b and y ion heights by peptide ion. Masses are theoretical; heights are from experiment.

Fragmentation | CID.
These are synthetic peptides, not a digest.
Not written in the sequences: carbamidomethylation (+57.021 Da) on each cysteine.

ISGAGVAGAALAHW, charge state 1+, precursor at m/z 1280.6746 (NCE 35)
413.19 2 y3
526.28 5 y4
556.31 2 b7
597.31 9 y5
668.35 5 y6
684.37 3 b9
725.37 12 y7
755.40 11 b10
796.41 13 y8
868.49 9 b11
895.48 3 y9
939.53 15 b12
952.50 8 y10
1023.54 4 y11
1076.58 100 b13
1080.56 18 y12
1167.59 5 y13

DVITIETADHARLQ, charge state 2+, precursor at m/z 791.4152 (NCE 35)
260.16 2 y2
328.19 5 b3
416.26 16 y3
429.23 15 b4
456.24 3 y8^2
487.30 24 y4
520.76 4 y9^2
542.32 4 b5
577.30 12 y10^2
624.36 47 y5
627.83 54 y11^2
661.84 100 b12^2
671.36 6 b6
684.37 43 y12^2
718.38 71 b13^2
733.90 16 y13^2
739.38 34 y6
772.41 5 b7
810.42 27 y7
843.45 3 b8
911.47 58 y8
958.47 2 b9
1040.51 80 y9
1095.53 14 b10
1153.60 24 y10
1166.57 20 b11
1254.64 24 y11
1322.67 7 b12
1367.73 2 y12
1435.75 5 b13

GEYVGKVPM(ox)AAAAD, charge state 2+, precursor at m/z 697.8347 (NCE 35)
276.12 5 y3
347.16 3 y4
350.13 9 b3
367.20 4 b7^2
418.19 3 y5
445.23 2 y9^2
449.20 15 b4
473.74 1 y10^2
489.24 1 b9^2
506.22 4 b5
523.27 5 y11^2
524.76 8 b10^2
560.28 13 b11^2
565.23 5 y6
595.80 85 b12^2
604.80 13 y12^2
631.32 100 b13^2
634.32 21 b6
662.28 70 y7
669.32 13 y13^2
733.39 46 b7
761.35 16 y8
830.44 2 b8
889.44 4 y9
946.47 40 y10
977.48 7 b9
1045.53 6 y11
1048.51 7 b10
1119.55 17 b11
1190.59 6 b12

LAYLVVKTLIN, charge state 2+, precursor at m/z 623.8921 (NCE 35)
185.13 1 b2
246.14 18 y2
294.69 2 y5^2
344.22 1 y6^2
348.19 21 b3
359.23 2 y3
393.76 1 y7^2
394.26 2 b7^2
444.78 10 b8^2
450.30 1 y8^2
460.28 7 y4
461.28 27 b4
501.32 9 b9^2
531.83 41 y9^2
557.87 22 b10^2
560.34 65 b5
567.35 13 y10^2
588.37 59 y5
659.41 39 b6
687.44 100 y6
786.51 98 y7
787.51 39 b7
888.56 7 b8
899.59 15 y8
1001.64 51 b9
1062.66 10 y9
1114.72 68 b10

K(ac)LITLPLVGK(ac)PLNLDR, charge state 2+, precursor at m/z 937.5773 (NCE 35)
284.20 3 b2
397.28 7 b3
403.23 2 y3
498.33 8 b4
517.27 4 y4
527.31 3 y9^2
574.38 1 b10^2
611.41 17 b5
622.90 3 b11^2
630.36 2 y5
632.37 4 y11^2
679.44 2 b12^2
727.41 40 y6
793.01 7 b14^2
795.98 5 y14^2
821.55 4 b7
852.52 4 y15^2
897.52 16 y7
920.62 23 b8
954.54 30 y8
977.64 4 b9
1053.61 8 y9
1147.74 13 b10
1166.69 2 y10
1263.74 100 y11
1357.88 2 b12
1376.83 11 y12
1477.87 11 y13
1585.01 1 b14
1590.96 4 y14

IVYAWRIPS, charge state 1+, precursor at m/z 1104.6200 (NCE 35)
376.22 4 b3
447.26 4 b4
472.29 2 y4
633.34 8 b5
658.37 3 y5
729.40 4 y6
789.44 100 b6
892.47 3 y7
902.52 36 b7
999.58 13 b8

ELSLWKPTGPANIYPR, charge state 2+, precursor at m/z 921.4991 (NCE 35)
435.24 2 y3
443.25 1 b4
607.34 5 y11^2
629.33 6 b5
700.38 2 y12^2
756.92 1 y13^2
757.42 1 b6
800.44 5 y14^2
830.45 4 y7
856.98 6 y15^2
887.47 4 y8
988.52 2 y9
1085.57 100 y10
1213.67 17 y11
1399.75 4 y12

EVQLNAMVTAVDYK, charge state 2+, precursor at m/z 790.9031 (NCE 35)
310.18 18 y2
357.18 9 b3
398.22 2 y7^2
425.20 49 y3
470.26 10 b4
499.25 5 y9^2
524.27 27 y4
556.28 3 y10^2
584.30 16 b5
595.31 34 y5
612.82 7 y11^2
655.34 35 b6
676.85 35 y12^2
696.36 100 y6
726.38 30 y13^2
795.42 9 y7
885.45 27 b8
926.47 67 y8
986.50 17 b9
997.50 53 y9
1057.53 8 b10
1111.55 57 y10
1156.60 32 b11
1224.63 24 y11
1271.63 8 b12
1352.69 5 y12
1434.69 8 b13
1451.76 2 y13